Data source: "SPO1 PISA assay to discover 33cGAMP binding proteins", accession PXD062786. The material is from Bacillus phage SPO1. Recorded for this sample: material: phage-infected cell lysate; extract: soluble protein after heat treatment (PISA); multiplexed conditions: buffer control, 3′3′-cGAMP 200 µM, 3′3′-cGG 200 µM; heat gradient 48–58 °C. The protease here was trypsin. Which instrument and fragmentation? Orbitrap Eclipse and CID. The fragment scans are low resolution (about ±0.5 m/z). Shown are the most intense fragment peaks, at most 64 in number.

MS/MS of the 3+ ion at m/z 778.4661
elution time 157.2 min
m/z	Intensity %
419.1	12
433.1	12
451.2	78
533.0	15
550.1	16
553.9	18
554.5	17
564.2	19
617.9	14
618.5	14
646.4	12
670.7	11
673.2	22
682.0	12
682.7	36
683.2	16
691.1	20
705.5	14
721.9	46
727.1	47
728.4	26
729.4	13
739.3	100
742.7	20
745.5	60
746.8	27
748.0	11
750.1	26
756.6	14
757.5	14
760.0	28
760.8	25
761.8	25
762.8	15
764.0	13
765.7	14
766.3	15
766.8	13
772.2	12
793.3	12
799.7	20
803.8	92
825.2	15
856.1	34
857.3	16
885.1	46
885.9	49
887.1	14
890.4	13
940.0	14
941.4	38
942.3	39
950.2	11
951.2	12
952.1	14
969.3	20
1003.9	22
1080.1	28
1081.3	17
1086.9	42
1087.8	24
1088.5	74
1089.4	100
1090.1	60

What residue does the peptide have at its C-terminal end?
Lysine, written K.

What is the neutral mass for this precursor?
Neutral mass = 3 × (m/z − 1.00728) = 2332.376 Da.

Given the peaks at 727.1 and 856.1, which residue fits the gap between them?
The observed gap, 129.0, agrees with the residue mass of glutamate (E), 129.0.

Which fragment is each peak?
y1 = 451.2 | y2 = 564.2 | b6^2 = 682.7 | y3 = 727.1 | b7^2 = 739.3 | b8^2 = 803.8 | y4 = 856.1 | b9^2 = 885.9 | b10^2 = 942.3 | y5 = 969.3 | b4-18 = 1089.4

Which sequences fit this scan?
(+304.21)-QK(+304.21)LEQELEYLK(+304.21)
Match probability: 99%

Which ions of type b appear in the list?
b6, b7, b8, b9 and b10.

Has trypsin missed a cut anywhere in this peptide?
1, namely after K2.

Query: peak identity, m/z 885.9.
What appears at m/z 885.9 is b9^2, namely the first 9 residues (QKLEQELEY), charge 2+.